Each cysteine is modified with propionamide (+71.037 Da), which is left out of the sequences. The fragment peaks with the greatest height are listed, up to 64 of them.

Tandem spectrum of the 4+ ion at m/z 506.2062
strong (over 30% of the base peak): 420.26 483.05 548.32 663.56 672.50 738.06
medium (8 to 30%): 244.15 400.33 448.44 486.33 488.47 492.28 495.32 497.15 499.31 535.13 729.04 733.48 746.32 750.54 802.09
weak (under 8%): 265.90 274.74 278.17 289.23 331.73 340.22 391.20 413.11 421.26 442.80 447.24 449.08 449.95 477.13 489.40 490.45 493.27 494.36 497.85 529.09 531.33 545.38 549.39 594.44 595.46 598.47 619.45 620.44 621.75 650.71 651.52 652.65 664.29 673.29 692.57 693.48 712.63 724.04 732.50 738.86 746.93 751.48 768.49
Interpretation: WQDYHHMDETMQMNR (high)
Molecular formula: C84H120N26O27S3 | Bonds covered: 4 of 14 | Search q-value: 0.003 | Neutral mass: 2020.796 Da | Order not fixed by the main ion series: W1-T10, N14-R15
Interpreted peaks:
289.23: y2
420.26: y3
548.32: y4
672.50: b10++
738.06: b11++
492.28: b11+++
802.09: b12++
535.13: b12+++
729.04: b11-H2O++
421.26: y3 isotope
549.39: y4 isotope

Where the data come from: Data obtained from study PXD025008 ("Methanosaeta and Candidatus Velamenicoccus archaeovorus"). Conditions of this sample: run type: fraction series; organism: Methanosaeta and Candidatus Velamenicoccus archaeovorus (enrichment culture); material: cells; medium: methanogenic medium with limonene as carbon source; extract: 10 000 S pellet (10kS cells); fraction: gel slice 10. The sample was digested using trypsin. MS/MS on LTQ Orbitrap Velos, fragmentation by CID. Fragment masses are of low resolution, good to about 0.5 m/z.